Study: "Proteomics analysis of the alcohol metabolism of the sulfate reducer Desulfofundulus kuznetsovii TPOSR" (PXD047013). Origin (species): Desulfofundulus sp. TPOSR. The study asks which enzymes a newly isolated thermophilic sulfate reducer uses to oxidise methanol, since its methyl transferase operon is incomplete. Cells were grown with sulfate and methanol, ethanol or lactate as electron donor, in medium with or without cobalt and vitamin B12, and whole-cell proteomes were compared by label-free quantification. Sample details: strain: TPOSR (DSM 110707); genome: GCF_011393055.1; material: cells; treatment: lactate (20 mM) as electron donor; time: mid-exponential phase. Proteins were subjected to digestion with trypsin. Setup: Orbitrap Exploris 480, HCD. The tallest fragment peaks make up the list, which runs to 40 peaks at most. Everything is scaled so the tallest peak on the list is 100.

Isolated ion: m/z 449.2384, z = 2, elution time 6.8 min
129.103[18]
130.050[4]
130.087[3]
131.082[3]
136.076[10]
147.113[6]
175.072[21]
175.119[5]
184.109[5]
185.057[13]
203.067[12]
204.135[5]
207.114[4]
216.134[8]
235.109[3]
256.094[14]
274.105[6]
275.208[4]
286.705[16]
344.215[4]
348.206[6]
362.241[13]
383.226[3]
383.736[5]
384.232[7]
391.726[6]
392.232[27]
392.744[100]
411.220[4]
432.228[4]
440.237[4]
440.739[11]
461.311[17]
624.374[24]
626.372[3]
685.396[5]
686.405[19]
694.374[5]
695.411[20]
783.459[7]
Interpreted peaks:
y1 +K: 147.113
y2 +K: 275.208
y3 +S: 362.241
y4 +V: 461.311
y5 +Y: 624.374
y6 +A: 695.411
y6++: 348.206
y7++ +S: 391.726
b2 +DS: 203.067
b3 +A: 274.105
y1-H2O: 129.103
y1-NH3: 130.087
b2-H2O: 185.057
b3-H2O: 256.094
a2: 175.072
precursor-H2O++: 440.237
immonium Y: 136.076
Top hit: DSAYVSKK, 99%
PTMs: none
Monoisotopic mass: 896.4603 Da
Precursor mass error: +2.1 ppm
Matched intensity: 43%
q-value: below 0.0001